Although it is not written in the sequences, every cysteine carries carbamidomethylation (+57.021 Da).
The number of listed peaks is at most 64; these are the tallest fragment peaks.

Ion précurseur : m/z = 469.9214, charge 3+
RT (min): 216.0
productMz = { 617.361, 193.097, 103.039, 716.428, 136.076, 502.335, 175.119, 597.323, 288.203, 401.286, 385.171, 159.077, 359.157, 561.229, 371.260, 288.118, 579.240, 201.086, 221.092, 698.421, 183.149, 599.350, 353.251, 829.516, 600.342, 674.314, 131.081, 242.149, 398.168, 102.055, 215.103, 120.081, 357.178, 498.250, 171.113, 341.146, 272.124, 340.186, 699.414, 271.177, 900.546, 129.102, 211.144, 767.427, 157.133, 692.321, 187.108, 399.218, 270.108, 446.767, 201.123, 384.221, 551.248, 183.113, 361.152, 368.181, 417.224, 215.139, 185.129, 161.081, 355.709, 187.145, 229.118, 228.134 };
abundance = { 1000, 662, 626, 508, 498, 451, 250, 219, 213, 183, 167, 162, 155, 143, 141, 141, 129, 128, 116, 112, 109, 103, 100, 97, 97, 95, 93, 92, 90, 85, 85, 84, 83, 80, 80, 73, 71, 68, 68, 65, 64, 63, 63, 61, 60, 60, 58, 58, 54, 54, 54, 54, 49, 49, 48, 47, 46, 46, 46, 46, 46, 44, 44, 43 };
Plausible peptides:
#1 GYSAEAIVDTILR (prob. 0.99)
Mods: none
Molecular formula: C62H102N16O21
Cleavages seen: 9 of 12
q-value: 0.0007
Peaks accounted for:
mz,ion
617.36,y5
193.10,a2
716.43,y6
136.08,imm. Y
502.34,y4
175.12,y1
288.20,y2
401.29,y3
159.08,internal-SA
359.16,internal-SAEA
561.23,b6-H2O
288.12,internal-SAE
579.24,b6
201.09,internal-AE
221.09,b2
698.42,y6-H2O
599.35,y5-H2O
829.52,y7
674.31,b7-H2O
131.08,internal-SA-CO
102.06,imm. E
215.10,internal-VD
272.12,internal-AEA
271.18,y2-NH3
900.55,y8
157.13,internal-AI-CO
692.32,b7
187.11,internal-VD-CO
270.11,internal-SAE-H2O
551.25,a6
361.15,b4-H2O
215.14,internal-TI
185.13,internal-AI
187.15,internal-TI-CO

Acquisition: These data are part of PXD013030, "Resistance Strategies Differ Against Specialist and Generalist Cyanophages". Experimental condition: organism: Synechococcus; treatment: cyanophage infection. Protein cleavage by trypsin. Mass spectrometer: Q Exactive. Fragmentation method: HCD.